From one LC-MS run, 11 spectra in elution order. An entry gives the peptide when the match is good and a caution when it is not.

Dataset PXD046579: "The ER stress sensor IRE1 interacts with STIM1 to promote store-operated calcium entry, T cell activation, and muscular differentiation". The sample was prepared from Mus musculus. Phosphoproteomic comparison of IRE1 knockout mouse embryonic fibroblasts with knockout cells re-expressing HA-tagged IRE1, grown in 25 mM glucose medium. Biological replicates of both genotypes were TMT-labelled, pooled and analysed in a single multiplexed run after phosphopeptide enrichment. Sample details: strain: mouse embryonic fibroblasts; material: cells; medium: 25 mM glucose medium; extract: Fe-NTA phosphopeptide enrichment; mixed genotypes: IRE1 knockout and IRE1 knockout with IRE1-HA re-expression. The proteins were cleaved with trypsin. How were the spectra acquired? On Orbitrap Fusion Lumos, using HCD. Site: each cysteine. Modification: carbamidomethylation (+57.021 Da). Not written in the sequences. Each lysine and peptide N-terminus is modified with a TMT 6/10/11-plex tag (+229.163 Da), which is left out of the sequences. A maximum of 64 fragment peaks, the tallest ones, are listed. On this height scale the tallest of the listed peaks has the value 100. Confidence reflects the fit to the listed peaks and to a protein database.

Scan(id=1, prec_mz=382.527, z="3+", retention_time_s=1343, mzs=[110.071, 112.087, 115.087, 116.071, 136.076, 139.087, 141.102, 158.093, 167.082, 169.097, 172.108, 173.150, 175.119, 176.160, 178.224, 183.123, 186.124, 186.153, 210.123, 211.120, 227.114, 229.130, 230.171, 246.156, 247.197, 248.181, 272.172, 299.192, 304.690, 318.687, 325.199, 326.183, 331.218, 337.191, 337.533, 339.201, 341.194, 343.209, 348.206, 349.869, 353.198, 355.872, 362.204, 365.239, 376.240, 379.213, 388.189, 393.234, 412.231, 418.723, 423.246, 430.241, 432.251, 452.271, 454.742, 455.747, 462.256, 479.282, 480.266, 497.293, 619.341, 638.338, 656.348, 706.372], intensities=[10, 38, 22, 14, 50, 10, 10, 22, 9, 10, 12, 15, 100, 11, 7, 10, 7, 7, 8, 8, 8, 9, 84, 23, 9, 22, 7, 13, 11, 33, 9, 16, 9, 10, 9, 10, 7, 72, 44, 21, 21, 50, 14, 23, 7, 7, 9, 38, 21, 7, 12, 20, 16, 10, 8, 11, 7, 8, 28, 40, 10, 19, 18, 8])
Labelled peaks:
* 175.119 = y1 +R
* 246.156 = y2 +A
* 343.209 = y3 +P
* 172.108 = y3²⁺
* 393.234 = b1 +Y
* 480.266 = b2 +S
* 318.687 = b3²⁺ +R
* 158.093 = y1-NH3
* 229.130 = y2-NH3
* 325.199 = y3-H2O
* 326.183 = y3-NH3
* 412.231 = y4-H3PO4
* 462.256 = b2-H2O
* 619.341 = b3-NH3
* 353.198 = b4-H3PO4²⁺
* 365.239 = a1
* 452.271 = a2
* 349.869 = prec-H3PO4³⁺
* 141.102 = PA-CO internal
* 169.097 = PA internal
* 112.087 = Imm-R-NH3
* 136.076 = Imm-Y
* 230.171 = cleaved tag
Plausible peptides:
1. YSRS[+79.9663]PAR (99%)

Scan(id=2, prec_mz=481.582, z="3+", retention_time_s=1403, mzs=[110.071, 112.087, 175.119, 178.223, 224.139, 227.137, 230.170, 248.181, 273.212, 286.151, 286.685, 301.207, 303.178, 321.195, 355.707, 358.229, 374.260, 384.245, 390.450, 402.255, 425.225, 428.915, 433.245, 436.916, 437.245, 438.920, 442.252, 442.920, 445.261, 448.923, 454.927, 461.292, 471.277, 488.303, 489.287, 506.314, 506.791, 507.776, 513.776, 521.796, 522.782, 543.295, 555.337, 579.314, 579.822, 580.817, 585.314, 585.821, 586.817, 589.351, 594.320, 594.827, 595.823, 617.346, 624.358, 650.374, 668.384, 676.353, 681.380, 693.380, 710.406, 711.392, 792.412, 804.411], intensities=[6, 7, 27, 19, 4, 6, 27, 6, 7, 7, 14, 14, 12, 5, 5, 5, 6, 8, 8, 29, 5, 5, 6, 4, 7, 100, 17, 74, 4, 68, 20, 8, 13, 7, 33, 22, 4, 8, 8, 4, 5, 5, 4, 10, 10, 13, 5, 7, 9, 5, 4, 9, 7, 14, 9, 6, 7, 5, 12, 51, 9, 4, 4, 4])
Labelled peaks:
* 175.119 = y1 +R
* 303.178 = y2 +Q
* 286.685 = y4²⁺ +IR
* 301.207 = b1 +A
* 402.255 = b2 +T
* 489.287 = b3 +S
* 617.346 = b4 +Q
* 286.151 = y2-NH3
* 442.252 = y3-NH3
* 555.337 = y4-NH3
* 321.195 = y5-H3PO4²⁺
* 522.782 = y9-H3PO4²⁺
* 384.245 = b2-H2O
* 471.277 = b3-H2O
* 521.796 = b8-H3PO4²⁺
* 585.821 = b9-H3PO4²⁺
* 273.212 = a1
* 374.260 = a2
* 461.292 = a3
* 589.351 = a4
* 448.923 = prec-H3PO4³⁺
* 112.087 = Imm-R-NH3
* 230.170 = cleaved tag
Plausible peptides:
1. ATSQSS[+79.9663]IRQR (90%)
2. ATSQS[+79.9663]SIRQR (5%)
These differ only in where the modification sits.

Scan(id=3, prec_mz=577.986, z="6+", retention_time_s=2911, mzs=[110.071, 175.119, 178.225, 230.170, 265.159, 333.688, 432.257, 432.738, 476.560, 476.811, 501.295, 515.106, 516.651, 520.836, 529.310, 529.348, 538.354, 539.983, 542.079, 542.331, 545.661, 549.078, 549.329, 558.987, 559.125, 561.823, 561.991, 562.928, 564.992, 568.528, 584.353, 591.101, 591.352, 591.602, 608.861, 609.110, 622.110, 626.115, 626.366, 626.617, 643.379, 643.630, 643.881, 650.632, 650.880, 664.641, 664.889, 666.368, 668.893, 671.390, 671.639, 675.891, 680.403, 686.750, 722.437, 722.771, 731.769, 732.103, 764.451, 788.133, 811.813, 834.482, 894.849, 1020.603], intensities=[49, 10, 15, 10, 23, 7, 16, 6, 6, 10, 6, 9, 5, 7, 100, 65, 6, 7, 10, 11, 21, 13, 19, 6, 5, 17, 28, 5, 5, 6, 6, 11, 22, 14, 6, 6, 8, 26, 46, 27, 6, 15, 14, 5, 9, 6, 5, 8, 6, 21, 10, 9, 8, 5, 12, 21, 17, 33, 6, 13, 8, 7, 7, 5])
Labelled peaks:
* 175.119 = y1 +R
* 432.257 = y4 +GTV
* 529.310 = y5 +P
* 265.159 = y5²⁺
* 666.368 = y6 +H
* 333.688 = y6²⁺
* 432.738 = y8²⁺ +PT
* 110.071 = Imm-H
* 230.170 = cleaved tag
Plausible peptides:
1. RGHS[+79.9663]AQIAKPIRPGQHPAASPTHPGTVR (30%)
2. RGHSAQIAKPIRPGQHPAAS[+79.9663]PTHPGTVR (30%)
These differ only in where the modification sits.

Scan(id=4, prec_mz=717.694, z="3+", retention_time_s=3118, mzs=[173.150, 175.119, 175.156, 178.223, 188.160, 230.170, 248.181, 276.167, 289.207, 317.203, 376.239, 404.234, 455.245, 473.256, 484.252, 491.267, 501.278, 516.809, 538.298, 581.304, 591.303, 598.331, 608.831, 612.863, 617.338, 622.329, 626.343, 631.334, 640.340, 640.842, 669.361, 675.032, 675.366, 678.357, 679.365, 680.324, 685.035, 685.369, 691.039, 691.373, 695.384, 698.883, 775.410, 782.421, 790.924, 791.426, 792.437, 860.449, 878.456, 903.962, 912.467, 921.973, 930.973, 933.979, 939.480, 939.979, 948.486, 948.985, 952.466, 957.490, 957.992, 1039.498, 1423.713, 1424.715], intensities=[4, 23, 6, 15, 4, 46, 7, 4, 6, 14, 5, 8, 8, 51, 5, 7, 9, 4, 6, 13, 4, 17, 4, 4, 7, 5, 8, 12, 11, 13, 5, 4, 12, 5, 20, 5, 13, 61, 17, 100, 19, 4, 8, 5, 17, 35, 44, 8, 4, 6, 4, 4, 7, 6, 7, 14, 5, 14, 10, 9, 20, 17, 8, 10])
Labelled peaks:
* 175.119 = y1 +R
* 276.167 = y2 +T
* 501.278 = y4 +PQ
* 598.331 = y5 +P
* 695.384 = y6 +P
* 792.437 = y7 +P
* 952.466 = y8 +C
* 1039.498 = y9 +S
* 698.883 = y10²⁺ +K
* 790.924 = y12²⁺ +PS
* 317.203 = b1 +S
* 404.234 = b2 +S
* 680.324 = b8²⁺
* 484.252 = y4-NH3
* 581.304 = y5-NH3
* 678.357 = y6-NH3
* 775.410 = y7-NH3
* 473.256 = b3-H3PO4
* 591.303 = b7-H2O²⁺
* 631.334 = b8-H3PO4²⁺
* 289.207 = a1
* 376.239 = a2
* 685.035 = prec-H3PO4³⁺
* 230.170 = cleaved tag
Plausible peptides:
1. SSS[+79.9663]PSKSCPPPPQTR (85%)
2. SSSPS[+79.9663]KSCPPPPQTR (10%)
These differ only in where the modification sits.

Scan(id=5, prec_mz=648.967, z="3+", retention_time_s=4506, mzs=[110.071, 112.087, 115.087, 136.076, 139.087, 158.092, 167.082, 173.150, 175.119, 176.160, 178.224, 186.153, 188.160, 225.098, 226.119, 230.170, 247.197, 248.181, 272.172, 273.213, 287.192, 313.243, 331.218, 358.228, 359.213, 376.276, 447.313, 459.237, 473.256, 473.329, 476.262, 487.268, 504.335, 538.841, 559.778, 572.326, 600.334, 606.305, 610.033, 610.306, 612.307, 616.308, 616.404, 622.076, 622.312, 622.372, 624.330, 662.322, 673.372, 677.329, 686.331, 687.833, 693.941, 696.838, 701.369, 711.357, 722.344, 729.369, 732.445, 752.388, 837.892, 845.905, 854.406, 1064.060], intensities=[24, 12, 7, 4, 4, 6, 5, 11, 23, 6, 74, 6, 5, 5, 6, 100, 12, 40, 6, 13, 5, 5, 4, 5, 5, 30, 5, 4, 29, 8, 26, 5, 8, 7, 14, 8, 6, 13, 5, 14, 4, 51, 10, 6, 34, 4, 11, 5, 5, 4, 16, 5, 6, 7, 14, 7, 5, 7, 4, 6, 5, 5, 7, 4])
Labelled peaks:
* 175.119 = y1 +R
* 476.262 = y4 +PFG
* 358.228 = b1 +Q
* 473.256 = b2 +D
* 572.326 = b3 +V
* 701.369 = b4 +E
* 559.778 = b7²⁺ +TCR
* 158.092 = y1-NH3
* 459.237 = y4-NH3
* 729.369 = y7-H3PO4
* 687.833 = y12-H3PO4²⁺
* 686.331 = b10-H3PO4²⁺
* 673.372 = a4
* 616.308 = prec-H3PO4³⁺
* 112.087 = Imm-R-NH3
* 230.170 = cleaved tag
Plausible peptides:
1. QDVETCRPSS[+79.9663]PFGR (85%)
2. QDVETCRPS[+79.9663]SPFGR (15%)
These differ only in where the modification sits.

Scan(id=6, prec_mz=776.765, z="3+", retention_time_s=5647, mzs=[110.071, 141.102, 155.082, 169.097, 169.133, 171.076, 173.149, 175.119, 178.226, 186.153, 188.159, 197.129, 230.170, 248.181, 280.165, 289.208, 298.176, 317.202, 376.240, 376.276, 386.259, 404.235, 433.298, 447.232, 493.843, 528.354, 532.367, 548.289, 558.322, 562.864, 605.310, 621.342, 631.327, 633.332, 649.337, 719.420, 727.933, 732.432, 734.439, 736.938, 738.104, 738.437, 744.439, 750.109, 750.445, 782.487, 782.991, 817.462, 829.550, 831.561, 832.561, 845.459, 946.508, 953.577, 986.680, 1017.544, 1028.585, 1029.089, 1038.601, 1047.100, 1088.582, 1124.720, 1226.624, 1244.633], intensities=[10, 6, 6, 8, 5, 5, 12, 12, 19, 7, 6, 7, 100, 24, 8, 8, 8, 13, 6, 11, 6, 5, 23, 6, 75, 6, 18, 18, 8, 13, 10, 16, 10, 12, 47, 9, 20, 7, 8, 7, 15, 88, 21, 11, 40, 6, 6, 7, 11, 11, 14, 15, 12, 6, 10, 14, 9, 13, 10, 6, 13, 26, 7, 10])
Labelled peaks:
* 376.276 = y1 +K
* 433.298 = y2 +G
* 532.367 = y3 +V
* 986.680 = y5 +PK
* 493.843 = y5²⁺
* 317.202 = b1 +S
* 404.235 = b2 +S
* 548.289 = b4 +GS
* 649.337 = b5 +T
* 845.459 = b7 +PV
* 946.508 = b8 +T
* 1017.544 = b9 +A
* 1088.582 = b10 +A
* 528.354 = y6-H3PO4²⁺
* 631.327 = b5-H2O
* 1244.633 = b12-H3PO4
* 289.208 = a1
* 376.240 = a2
* 621.342 = a5
* 817.462 = a7
* 280.165 = TPV-H2O internal
* 298.176 = TPV internal
* 230.170 = cleaved tag
Plausible peptides:
1. SSGSTPVTAASS[+79.9663]PKVGK (98%)

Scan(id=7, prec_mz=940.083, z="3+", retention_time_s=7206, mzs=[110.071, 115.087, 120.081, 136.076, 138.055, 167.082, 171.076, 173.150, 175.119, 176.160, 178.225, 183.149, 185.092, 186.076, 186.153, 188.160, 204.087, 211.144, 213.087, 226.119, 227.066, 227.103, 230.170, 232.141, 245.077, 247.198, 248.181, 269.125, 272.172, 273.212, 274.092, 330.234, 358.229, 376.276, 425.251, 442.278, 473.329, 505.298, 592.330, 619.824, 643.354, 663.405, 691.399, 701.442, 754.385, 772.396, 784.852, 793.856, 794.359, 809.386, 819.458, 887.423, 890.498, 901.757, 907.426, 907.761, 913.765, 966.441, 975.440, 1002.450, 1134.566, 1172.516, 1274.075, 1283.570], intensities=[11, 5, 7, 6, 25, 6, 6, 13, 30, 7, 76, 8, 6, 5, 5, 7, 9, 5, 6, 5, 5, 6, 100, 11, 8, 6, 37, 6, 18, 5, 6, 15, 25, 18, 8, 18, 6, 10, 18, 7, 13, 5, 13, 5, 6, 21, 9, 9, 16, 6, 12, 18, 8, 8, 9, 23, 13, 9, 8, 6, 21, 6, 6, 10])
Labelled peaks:
* 175.119 = y1 +R
* 232.141 = y2 +G
* 442.278 = y4 +PL
* 643.354 = y6 +SN
* 772.396 = y7 +E
* 887.423 = y8 +D
* 1002.450 = y9 +D
* 358.229 = b1 +Q
* 505.298 = b2 +F
* 592.330 = b3 +S
* 691.399 = b4 +V
* 819.458 = b5 +Q
* 890.498 = b6 +A
* 1134.566 = b8 +ED
* 425.251 = y4-NH3
* 754.385 = y7-H2O
* 1172.516 = y11-H3PO4
* 793.856 = y14-H3PO4²⁺
* 809.386 = b12-H3PO4²⁺
* 330.234 = a1
* 663.405 = a4
* 907.426 = prec-H3PO4³⁺
* 120.081 = Imm-F
* 230.170 = cleaved tag
* 794.359 = y14-H3PO4²⁺ M+1
* 907.761 = prec-H3PO4³⁺ M+1
Plausible peptides:
1. QFSVQAEDERES[+79.9663]TDDESNPLGR (80%)
2. QFSVQAEDEREST[+79.9663]DDESNPLGR (20%)
These differ only in where the modification sits.

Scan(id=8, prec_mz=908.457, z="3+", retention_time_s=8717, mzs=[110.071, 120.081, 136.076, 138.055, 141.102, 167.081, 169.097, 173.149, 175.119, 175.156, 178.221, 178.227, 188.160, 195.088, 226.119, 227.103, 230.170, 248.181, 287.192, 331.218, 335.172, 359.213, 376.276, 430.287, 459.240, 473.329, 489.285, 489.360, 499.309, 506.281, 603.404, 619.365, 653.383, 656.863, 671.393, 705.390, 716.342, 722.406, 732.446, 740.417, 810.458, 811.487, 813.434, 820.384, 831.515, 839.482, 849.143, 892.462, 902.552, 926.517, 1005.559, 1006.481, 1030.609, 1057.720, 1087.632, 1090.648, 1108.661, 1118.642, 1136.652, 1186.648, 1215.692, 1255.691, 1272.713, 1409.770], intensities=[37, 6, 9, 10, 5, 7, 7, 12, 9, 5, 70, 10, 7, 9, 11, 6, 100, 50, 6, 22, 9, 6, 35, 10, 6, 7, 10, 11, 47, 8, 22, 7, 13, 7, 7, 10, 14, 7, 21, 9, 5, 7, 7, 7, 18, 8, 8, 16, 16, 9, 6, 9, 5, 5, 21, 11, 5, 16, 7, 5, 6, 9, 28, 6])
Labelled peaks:
* 376.276 = y1 +K
* 489.360 = y2 +L
* 603.404 = y3 +N
* 732.446 = y4 +E
* 831.515 = y5 +V
* 902.552 = y6 +A
* 1030.609 = y7 +Q
* 1087.632 = y8 +G
* 1215.692 = y9 +Q
* 1272.713 = y10 +G
* 1409.770 = y11 +H
* 705.390 = y11²⁺
* 810.458 = y13²⁺ +PI
* 331.218 = b1 +T
* 430.287 = b2 +V
* 1255.691 = y10-NH3
* 499.309 = b3-H3PO4
* 653.383 = b5-H3PO4
* 740.417 = b6-H3PO4
* 820.384 = b6-H2O
* 839.482 = b7-H3PO4
* 1006.481 = b8-H3PO4
* 195.088 = HG internal
* 110.071 = Imm-H
* 230.170 = cleaved tag
Plausible peptides:
1. TVS[+79.9663]PGSVS[+79.9663]PIHGQGQAVENLK (95%)

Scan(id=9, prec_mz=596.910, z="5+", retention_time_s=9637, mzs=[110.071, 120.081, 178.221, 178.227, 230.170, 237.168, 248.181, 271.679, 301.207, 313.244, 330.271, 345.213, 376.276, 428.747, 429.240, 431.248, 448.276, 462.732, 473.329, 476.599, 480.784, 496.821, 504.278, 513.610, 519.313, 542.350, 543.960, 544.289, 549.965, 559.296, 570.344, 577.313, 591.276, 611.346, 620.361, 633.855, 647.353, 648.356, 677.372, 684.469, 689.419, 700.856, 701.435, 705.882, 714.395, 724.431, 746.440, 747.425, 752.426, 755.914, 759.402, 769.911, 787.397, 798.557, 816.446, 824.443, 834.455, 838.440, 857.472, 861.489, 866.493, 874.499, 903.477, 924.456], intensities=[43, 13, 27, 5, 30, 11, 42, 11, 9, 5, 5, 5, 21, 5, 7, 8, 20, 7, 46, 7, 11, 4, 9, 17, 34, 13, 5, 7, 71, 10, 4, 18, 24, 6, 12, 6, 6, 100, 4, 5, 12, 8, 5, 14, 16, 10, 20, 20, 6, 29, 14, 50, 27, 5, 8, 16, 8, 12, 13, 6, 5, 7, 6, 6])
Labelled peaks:
* 376.276 = y1 +K
* 473.329 = y2 +P
* 237.168 = y2²⁺
* 787.397 = y4 +FS[+79.9663]
* 301.207 = b1 +A
* 448.276 = b2 +F
* 519.313 = b3 +A
* 648.356 = b4 +E
* 747.425 = b5 +V
* 834.455 = b6 +S
* 542.350 = y3-H3PO4
* 271.679 = y3-H3PO4²⁺
* 689.419 = y4-H3PO4
* 345.213 = y4-H3PO4²⁺
* 746.440 = y5-H3PO4
* 874.499 = y6-H3PO4
* 701.435 = y9-H3PO4²⁺
* 866.493 = y12-H3PO4²⁺
* 816.446 = b6-H2O
* 903.477 = b7-H2O
* 620.361 = a4
* 577.313 = prec-H3PO4⁵⁺
* 120.081 = Imm-F
* 230.170 = cleaved tag
Plausible peptides:
1. AFAEVSSTETNDKGLQGFS[+79.9663]PK (99%)

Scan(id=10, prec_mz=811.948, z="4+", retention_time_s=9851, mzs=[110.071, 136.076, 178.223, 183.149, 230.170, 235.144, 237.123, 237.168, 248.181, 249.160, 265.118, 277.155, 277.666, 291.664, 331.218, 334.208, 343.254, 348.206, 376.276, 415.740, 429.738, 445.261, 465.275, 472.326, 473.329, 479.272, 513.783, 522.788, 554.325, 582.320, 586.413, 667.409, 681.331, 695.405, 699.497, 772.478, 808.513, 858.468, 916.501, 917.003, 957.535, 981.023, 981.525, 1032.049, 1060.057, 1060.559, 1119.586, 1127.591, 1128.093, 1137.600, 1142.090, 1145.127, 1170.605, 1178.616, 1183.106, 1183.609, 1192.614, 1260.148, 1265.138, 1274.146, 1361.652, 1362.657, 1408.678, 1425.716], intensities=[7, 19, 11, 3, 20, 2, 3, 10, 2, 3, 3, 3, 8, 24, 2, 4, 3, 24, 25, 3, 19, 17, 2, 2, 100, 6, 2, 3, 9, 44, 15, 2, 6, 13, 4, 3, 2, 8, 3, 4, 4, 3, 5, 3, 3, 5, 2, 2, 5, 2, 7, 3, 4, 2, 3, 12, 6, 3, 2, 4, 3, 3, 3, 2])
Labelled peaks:
* 376.276 = y1 +K
* 473.329 = y2 +P
* 237.168 = y2²⁺
* 586.413 = y3 +L
* 699.497 = y4 +I
* 331.218 = b1 +T
* 445.261 = b2 +N
* 582.320 = b3 +H
* 291.664 = b3²⁺
* 695.405 = b4 +I
* 348.206 = b4²⁺
* 858.468 = b5 +Y
* 429.738 = b5²⁺
* 957.535 = b6 +V
* 479.272 = b6²⁺
* 522.788 = b7²⁺ +S
* 1361.652 = b10 +SDD
* 681.331 = b10²⁺
* 916.501 = b12²⁺ +IK
* 981.023 = b13²⁺ +E
* 1060.057 = b15²⁺ +TG
* 513.783 = b7-H2O²⁺
* 1183.106 = b17-H2O²⁺
* 1183.609 = b17-NH3²⁺
* 1265.138 = b18-NH3²⁺
* 554.325 = a3
* 667.409 = a4
* 237.123 = YT-CO internal
* 249.160 = IY-CO internal
* 265.118 = YT internal
* 277.155 = IY internal
* 110.071 = Imm-H
* 136.076 = Imm-Y
* 230.170 = cleaved tag
* 917.003 = b12²⁺ M+1
* 981.525 = b13²⁺ M+1
* 1060.559 = b15²⁺ M+1
* 1362.657 = b10 M+1
Plausible peptides:
1. TNHIYVSSDDIKETGYTYILPK (99%)

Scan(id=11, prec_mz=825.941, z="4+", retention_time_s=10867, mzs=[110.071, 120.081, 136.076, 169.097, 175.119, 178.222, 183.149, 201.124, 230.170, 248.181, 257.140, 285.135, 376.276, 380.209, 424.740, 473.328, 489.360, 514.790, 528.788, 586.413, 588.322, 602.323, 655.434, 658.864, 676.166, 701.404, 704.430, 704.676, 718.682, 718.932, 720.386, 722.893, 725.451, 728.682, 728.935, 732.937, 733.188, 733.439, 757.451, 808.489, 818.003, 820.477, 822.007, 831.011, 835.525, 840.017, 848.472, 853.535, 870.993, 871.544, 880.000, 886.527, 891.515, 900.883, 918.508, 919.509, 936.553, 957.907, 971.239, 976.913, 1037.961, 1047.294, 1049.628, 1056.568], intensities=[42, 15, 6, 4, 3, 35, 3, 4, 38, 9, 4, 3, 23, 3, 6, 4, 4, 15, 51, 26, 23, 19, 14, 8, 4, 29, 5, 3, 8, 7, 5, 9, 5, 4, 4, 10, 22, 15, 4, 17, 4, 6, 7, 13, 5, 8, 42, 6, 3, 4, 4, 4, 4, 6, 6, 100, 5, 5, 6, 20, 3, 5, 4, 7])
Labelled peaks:
* 376.276 = y1 +K
* 489.360 = y2 +L
* 586.413 = y3 +P
* 588.322 = b3 +QTE
* 701.404 = b4 +L
* 848.472 = b5 +F
* 919.509 = b6 +A
* 1056.568 = b7 +H
* 528.788 = b7²⁺
* 602.323 = b8²⁺ +F
* 658.864 = b9²⁺ +I
* 722.893 = b10²⁺ +Q
* 655.434 = y4-H3PO4
* 853.535 = y6-H3PO4
* 880.000 = y12-H3PO4²⁺
* 820.477 = a5
* 891.515 = a6
* 169.097 = PA internal
* 257.140 = HF-CO internal
* 285.135 = HF internal
* 725.451 = PAAQK internal
* 110.071 = Imm-H
* 120.081 = Imm-F
* 230.170 = cleaved tag
Plausible peptides:
1. QTELFAHFIQPAAQKT[+79.9663]PTS[+79.9663]PLK (95%)